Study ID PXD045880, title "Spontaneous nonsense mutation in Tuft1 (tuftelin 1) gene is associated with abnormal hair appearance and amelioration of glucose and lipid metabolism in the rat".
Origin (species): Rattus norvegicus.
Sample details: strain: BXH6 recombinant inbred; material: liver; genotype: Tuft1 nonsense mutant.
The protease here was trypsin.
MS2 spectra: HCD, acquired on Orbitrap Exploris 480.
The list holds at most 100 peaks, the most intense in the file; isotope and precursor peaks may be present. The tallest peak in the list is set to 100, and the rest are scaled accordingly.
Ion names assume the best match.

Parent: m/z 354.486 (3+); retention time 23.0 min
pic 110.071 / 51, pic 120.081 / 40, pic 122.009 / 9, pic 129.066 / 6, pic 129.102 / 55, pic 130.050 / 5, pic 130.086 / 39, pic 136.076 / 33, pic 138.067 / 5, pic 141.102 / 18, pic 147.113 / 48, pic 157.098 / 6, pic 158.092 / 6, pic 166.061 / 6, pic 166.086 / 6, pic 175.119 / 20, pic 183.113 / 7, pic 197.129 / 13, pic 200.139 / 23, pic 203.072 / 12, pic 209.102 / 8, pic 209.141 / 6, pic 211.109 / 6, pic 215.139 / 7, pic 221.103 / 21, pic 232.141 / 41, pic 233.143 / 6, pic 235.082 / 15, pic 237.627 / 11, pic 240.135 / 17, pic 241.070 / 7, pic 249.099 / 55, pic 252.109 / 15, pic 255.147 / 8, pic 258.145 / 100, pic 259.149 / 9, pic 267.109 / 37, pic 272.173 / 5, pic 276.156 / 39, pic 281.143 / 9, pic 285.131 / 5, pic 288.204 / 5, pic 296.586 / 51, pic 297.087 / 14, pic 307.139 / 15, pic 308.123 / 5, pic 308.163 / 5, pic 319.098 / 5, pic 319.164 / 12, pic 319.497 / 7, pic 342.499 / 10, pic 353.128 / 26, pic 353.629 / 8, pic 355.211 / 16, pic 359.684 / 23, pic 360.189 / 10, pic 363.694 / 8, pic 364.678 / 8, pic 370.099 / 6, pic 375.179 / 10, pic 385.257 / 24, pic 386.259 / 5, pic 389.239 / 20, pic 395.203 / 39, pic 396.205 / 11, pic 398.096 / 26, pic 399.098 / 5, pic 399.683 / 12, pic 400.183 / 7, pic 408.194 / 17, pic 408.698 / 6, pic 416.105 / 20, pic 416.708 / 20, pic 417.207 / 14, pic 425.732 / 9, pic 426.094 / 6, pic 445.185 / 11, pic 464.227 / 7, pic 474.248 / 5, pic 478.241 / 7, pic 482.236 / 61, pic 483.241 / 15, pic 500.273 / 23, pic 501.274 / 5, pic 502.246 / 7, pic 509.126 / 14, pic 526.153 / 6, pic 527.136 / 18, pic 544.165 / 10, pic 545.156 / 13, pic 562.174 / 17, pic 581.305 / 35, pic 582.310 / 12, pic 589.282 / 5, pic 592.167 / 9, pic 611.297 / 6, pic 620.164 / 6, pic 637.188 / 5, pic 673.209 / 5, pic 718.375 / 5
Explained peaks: 147.11 is y1 +K, 276.16 is y2 +E, 389.24 is y3 +L, 267.11 is b2 +EH, 416.11 is b3 +C[Methylthio], 545.16 is b4 +E, 673.21 is b5 +Q, 129.10 is y1-H2O, 130.09 is y1-NH3, 258.15 is y2-H2O, 500.27 is y4-NH3, 249.10 is b2-H2O, 398.10 is b3-H2O, 527.14 is b4-H2O, 544.17 is HC[Methylthio]EQ internal, 110.07 is Imm-H, 259.15 is y2-H2O iso1, 399.10 is b3-H2O iso1, 501.27 is y4-NH3 iso1
Peptide: EHC[Methylthio]EQLEK [secure, 99%]
Formula: C42H68N12O16S2; Theoretical neutral mass: 1060.4318 Da; Matched intensity: 35%; Source protein: Cytochrome b-c1 complex subunit 6, mitochondrial (Uqcrh, Q5M9I5); Measured neutral mass: 1060.436 Da; Order not shown by the fragments: E1-H2